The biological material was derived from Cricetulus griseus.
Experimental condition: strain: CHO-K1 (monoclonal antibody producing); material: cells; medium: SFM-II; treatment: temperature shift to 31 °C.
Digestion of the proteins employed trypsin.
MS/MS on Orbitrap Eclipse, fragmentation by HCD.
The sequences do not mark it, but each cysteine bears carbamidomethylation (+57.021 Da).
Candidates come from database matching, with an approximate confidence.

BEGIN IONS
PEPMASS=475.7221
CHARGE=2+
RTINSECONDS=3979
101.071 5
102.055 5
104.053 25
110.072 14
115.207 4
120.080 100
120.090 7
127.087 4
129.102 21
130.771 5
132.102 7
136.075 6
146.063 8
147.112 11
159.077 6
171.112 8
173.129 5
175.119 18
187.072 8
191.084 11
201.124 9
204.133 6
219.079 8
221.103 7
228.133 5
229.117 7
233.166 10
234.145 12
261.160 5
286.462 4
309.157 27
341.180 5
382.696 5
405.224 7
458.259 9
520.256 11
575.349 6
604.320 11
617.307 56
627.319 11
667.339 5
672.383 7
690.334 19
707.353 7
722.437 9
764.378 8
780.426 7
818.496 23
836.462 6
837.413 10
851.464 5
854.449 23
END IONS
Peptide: ADFPDMVR (confidence 98%)
Precursor mass error: -3.3 ppm
Cleavages seen: 5 of 7
Observed mass: 949.430 Da
Termini: one end was not made by the enzyme
Fragment assignments: 120.080 (imm F), 617.307 (y5), 309.157 (y5^2+), 104.053 (imm M), 175.119 (y1), 520.256 (y4), 764.378 (y6), 187.072 (b2), 405.224 (y3), 159.077 (a2), 382.696 (y6^2+)